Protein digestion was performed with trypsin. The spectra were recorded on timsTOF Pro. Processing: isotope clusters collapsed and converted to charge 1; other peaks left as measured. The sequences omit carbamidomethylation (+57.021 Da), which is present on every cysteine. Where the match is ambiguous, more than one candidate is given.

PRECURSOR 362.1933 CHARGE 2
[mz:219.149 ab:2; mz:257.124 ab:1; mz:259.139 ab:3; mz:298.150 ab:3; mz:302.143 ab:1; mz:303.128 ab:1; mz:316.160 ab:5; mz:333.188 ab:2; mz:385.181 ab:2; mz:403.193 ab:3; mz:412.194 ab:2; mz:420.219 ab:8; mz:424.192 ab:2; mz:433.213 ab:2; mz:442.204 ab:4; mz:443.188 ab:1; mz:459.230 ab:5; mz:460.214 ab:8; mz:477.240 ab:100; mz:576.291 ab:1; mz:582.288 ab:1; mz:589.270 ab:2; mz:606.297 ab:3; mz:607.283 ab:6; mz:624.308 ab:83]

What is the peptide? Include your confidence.
VFGSGTR (0.99)

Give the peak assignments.
333.188 is y3 | 420.219 is y4 | 477.240 is y5 | 624.308 is y6 | 259.139 is y2-NH3 | 316.160 is y3-NH3 | 403.193 is y4-NH3 | 459.230 is y5-H2O | 460.214 is y5-NH3 | 606.297 is y6-H2O | 607.283 is y6-NH3 | 219.149 is a2 | 303.128 is int(GSGT)

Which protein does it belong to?
T cell receptor alpha joining 12 (Traj12, A0A0G2JDG3), residues 8 to 14.

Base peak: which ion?
m/z 477.240 is y5: the last 5 residues (GSGTR), charge 1+.

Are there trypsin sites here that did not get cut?
Zero.

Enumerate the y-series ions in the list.
y3, y4, y5 and y6.